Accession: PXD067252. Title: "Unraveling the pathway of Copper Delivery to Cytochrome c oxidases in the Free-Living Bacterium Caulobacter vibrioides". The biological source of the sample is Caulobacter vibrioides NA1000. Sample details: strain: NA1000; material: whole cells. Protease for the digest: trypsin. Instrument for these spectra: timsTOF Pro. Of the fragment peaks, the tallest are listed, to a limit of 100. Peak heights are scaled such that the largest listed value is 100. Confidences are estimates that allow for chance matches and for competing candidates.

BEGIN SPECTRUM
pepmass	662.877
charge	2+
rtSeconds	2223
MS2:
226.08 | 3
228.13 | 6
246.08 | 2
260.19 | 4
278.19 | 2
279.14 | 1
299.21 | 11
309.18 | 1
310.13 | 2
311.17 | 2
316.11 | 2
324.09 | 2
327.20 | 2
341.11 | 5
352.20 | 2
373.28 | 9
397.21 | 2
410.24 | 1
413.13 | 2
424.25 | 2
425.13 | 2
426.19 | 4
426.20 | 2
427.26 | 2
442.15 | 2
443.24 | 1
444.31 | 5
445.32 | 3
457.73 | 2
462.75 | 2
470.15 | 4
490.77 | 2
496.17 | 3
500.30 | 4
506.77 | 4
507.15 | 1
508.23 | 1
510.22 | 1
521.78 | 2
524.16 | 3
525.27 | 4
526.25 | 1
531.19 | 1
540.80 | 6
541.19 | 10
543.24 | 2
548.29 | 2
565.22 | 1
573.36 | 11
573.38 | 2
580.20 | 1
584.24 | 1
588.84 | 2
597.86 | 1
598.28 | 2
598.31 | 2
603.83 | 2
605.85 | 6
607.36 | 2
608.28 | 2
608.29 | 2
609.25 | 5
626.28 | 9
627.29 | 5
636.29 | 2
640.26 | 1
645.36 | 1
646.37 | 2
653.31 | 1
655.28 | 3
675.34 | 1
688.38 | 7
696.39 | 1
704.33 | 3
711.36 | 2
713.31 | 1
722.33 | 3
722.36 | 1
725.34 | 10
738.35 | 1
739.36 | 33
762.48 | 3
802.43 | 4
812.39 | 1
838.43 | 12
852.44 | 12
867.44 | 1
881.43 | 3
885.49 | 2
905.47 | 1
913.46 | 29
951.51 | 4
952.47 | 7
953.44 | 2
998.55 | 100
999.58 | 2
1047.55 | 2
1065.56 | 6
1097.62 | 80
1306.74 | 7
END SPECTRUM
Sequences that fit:
1. GGLVLT[-18.0106]NDEAIIK (probable, 90%)
Modified residues: dehydration on T6; Elemental formula: C59H101N15O19; Theoretical neutral mass: 1323.7398 Da; Share of listed intensity explained: 51%; Bonds covered: 10 of 12; From protein: Serine hydroxymethyltransferase (glyA, Q9A8J6); Position in protein: 244-256; Neutral mass: 1323.739 Da
Peaks accounted for: y9 = 998.55, y10 = 1097.62, y5 = 573.36, a4 = 299.21, y3 = 373.28, y6 = 688.38, b10 = 952.47, b3 = 228.13, y11(2+) = 605.85, y10-NH3(2+) = 540.80, b11 = 1065.56, y4 = 444.31, y2 = 260.19, y7 = 802.43, b9 = 881.43, DEA internal = 316.11, b4 = 327.20, b11-H2O = 1047.55, LT[-18.0106]N internal = 311.17, LT[-18.0106]ND internal = 426.20, y9-H2O(2+) = 490.77, T[-18.0106]NDE internal = 442.15, EAII internal = 427.26, y8(2+) = 443.24, VLT[-18.0106]N internal = 410.24